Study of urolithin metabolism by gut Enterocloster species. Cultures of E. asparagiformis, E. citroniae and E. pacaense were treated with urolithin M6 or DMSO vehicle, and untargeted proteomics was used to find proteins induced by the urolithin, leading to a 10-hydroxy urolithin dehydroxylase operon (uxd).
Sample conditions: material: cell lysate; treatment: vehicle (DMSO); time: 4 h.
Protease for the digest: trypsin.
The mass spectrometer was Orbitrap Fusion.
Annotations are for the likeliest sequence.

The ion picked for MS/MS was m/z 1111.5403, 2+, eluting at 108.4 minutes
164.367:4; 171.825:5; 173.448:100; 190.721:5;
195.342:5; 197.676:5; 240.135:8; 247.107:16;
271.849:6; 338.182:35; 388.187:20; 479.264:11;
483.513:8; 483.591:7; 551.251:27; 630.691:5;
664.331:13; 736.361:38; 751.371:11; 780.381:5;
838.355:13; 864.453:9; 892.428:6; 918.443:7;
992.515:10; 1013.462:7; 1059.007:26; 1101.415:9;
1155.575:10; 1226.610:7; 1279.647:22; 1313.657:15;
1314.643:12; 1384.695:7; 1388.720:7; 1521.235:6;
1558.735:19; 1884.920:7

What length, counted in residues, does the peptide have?
Its length is 19 residues.

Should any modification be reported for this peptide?
Yes, report cyclisation to pyroglutamate on the N-terminus.

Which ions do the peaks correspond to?
338.182: y_2, 736.361: y_6, 864.453: y_7, 992.515: y_8, 1155.575: y_9, 1226.610: y_10, 1313.657: y_11, 1384.695: y_12, 1558.735: y_14, 388.187: b_3, 551.251: b_4, 664.331: b_5, 751.371: b_6, 1884.920: b_17, 247.107: a_2

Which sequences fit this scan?
[-17.0265]-QYIYISSASAYQKPVSDYR [99%]

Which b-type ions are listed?
b3, b4, b5, b6 and b17.

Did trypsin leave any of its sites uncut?
No missed cleavages.